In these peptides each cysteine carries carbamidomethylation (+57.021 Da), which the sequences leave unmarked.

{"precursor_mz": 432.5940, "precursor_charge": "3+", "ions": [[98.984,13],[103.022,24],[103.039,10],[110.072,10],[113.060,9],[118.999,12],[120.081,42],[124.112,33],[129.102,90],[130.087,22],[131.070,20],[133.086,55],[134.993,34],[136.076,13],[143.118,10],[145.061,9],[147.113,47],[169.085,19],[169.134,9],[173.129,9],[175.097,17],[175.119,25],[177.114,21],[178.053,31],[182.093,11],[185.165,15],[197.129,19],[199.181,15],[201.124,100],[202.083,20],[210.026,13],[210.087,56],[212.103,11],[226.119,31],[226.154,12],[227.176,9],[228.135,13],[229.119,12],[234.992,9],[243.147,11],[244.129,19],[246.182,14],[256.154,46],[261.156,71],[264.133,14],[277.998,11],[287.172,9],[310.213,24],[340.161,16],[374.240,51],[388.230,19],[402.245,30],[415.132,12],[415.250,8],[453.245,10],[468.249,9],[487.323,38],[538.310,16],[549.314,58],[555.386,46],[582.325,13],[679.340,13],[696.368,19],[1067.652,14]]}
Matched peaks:
147.113	y1 +K
261.156	y2 +N
374.240	y3 +I
487.323	y4 +L
1067.652	y9
229.119	b2 +DL
582.325	b5 +KPQ
696.368	b6 +N
129.102	y1-H2O
130.087	y1-NH3
243.147	y2-H2O
244.129	y2-NH3
679.340	b6-NH3
201.124	a2
340.161	internal-PQN
453.245	internal-PQNL
Proposed peptide: DLKPQNLLINK (confidence 0.99)
Elemental formula: C58H102N16O17
Monoisotopic mass: 1294.7609 Da
Mass error: -0.6 ppm
Share of listed intensity explained: 36%
Stretches of unproven order: D1-L2, K3-Q5

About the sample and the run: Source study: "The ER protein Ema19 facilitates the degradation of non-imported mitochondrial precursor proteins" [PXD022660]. Organisms in this study: Chlamydomonas reinhardtii and Saccharomyces cerevisiae. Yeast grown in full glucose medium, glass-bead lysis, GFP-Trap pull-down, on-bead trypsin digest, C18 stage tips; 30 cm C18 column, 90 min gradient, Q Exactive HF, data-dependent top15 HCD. The sample: material: cell lysate; medium: full medium with 2% glucose; extract: GFP-Trap co-immunoprecipitation, on-bead tryptic digest. The sample was digested using trypsin. The instrument was Q Exactive HF. The peak lists were processed by MaxQuant, which moves fragments of known charge to their 1+ m/z.